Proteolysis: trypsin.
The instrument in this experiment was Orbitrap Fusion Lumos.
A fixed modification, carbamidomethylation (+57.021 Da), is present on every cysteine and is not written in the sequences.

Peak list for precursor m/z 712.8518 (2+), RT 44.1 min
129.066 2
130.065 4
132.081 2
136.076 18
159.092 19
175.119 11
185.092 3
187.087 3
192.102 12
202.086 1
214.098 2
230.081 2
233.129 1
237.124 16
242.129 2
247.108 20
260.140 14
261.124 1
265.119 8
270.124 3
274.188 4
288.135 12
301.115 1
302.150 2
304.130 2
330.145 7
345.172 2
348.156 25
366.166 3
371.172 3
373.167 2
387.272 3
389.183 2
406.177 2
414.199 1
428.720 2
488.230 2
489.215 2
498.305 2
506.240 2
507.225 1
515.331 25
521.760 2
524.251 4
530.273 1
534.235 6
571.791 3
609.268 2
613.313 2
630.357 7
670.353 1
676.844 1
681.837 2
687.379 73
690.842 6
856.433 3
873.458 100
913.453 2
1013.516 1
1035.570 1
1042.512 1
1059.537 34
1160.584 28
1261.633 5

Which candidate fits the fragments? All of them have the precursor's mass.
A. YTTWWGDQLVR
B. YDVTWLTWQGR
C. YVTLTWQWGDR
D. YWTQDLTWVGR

Answer A: YTTWWGDQLVR.

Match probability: 99%
Fragment ions: 136.076 imm. Y, 159.092 imm. W, 175.119 y1, 237.124 a2, 247.108 b2-H2O, 260.140 TW-CO internal, 265.119 b2, 270.124 TW-H2O internal, 274.188 y2, 288.135 TW internal, 301.115 GDQ internal, 345.172 WW-CO internal, 348.156 b3-H2O, 366.166 b3, 371.172 TTW-H2O internal, 373.167 WW internal, 387.272 y3, 389.183 TTW internal, 414.199 GDQL internal, 428.720 y7-NH3++, 498.305 y4-NH3, 515.331 y4, 521.760 y8-NH3++, 530.273 y8++, 534.235 b4-H2O, 571.791 y9-H2O++, 630.357 y5, 670.353 y6-NH3, 687.379 y6, 856.433 y7-NH3, 873.458 y7, 1042.512 y8-NH3, 1059.537 y8, 1160.584 y9, 1261.633 y10